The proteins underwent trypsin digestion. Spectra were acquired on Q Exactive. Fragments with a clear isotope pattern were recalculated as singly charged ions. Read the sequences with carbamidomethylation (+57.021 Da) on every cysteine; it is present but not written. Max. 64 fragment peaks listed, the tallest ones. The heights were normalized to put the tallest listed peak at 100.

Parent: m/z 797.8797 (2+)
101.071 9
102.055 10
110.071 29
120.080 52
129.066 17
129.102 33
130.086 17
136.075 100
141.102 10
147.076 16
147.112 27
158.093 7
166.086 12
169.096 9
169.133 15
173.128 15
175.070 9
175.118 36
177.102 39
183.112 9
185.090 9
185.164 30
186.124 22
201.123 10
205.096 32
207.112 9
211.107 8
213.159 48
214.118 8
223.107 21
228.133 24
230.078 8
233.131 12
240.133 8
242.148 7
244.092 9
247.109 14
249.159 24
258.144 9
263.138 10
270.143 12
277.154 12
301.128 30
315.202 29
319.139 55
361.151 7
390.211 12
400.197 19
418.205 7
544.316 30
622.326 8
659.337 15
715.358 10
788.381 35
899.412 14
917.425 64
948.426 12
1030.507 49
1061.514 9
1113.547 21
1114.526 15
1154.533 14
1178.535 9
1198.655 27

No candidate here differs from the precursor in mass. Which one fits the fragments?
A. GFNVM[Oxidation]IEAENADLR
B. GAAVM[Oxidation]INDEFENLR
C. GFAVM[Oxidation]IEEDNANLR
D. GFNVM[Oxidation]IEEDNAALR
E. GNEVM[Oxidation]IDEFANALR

Final answer: D, GFNVM[Oxidation]IEEDNAALR.

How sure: very high
Fragment assignments: {"175.118": "y1", "544.316": "y5", "659.337": "y6", "788.381": "y7", "917.425": "y8", "1030.507": "y9", "205.096": "b2", "319.139": "b3", "418.205": "b4", "158.093": "y1-NH3", "899.412": "y8-H2O", "1113.547": "y10-CH4SO", "301.128": "b3-H2O", "400.197": "b4-H2O", "177.102": "a2", "390.211": "a4", "361.151": "internal-NVM[Oxidation]", "102.055": "immonium E", "120.080": "immonium F"}